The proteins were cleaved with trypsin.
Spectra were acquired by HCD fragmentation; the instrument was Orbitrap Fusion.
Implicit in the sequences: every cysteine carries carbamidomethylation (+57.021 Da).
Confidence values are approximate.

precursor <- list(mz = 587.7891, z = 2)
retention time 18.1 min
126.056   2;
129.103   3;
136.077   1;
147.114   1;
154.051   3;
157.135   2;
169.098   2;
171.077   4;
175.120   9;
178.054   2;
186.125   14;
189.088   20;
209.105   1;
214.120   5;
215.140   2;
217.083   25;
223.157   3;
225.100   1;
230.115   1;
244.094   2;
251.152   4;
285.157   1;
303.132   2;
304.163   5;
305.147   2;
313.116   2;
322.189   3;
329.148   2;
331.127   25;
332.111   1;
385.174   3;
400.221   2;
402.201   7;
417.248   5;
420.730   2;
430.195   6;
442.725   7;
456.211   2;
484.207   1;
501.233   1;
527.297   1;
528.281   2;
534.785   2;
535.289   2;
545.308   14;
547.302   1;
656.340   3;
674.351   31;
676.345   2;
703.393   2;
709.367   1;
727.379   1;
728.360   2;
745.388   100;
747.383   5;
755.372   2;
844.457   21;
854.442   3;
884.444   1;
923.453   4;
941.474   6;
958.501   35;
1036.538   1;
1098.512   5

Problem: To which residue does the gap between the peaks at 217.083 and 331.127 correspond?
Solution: Spacing 114.044 -> asparagine (N), residue mass 114.043.

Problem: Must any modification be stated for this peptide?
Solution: Nope.

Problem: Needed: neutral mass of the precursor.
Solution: First m/z − 1.00728, then × 2: 1173.564 Da.

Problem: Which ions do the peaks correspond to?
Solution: y6 at 745.388 | y8 at 958.501 | y5 at 674.351 | b2 at 217.083 | b3 at 331.127 | y7 at 844.457 | a2 at 189.088 | y4 at 545.308 | NV-CO internal at 186.125 | y1 at 175.120 | a4 at 402.201 | b4 at 430.195 | y8-NH3 at 941.474 | NV internal at 214.120 | y3 at 417.248 | y2 at 304.163 | y5-H2O at 656.340 | b3-H2O at 313.116 | EN internal at 244.094 | a3 at 303.132 | y4-NH3 at 528.281 | y3-NH3 at 400.221 | y6-NH3 at 728.360 | AEQ internal at 329.148 | b5-NH3 at 484.207 | y6-H2O at 727.379 | NVA internal at 285.157 | b5 at 501.233 | y4-H2O at 527.297

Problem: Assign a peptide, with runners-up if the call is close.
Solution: SENVAEQLER
Confidence: 99%
Not ruled out: n/a

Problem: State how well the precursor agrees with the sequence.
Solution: The calculated value is m/z 587.7886, and the resulting error is +0.9 ppm.

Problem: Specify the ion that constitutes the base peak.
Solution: That's y6 at m/z 745.388, in other words the last 6 residues (AEQLER), charge 1+.

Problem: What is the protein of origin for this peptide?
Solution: Small ribosomal subunit protein uS3 (rpsC, Q1Q151, Kuenenia stuttgartiensis), residues 117 to 126.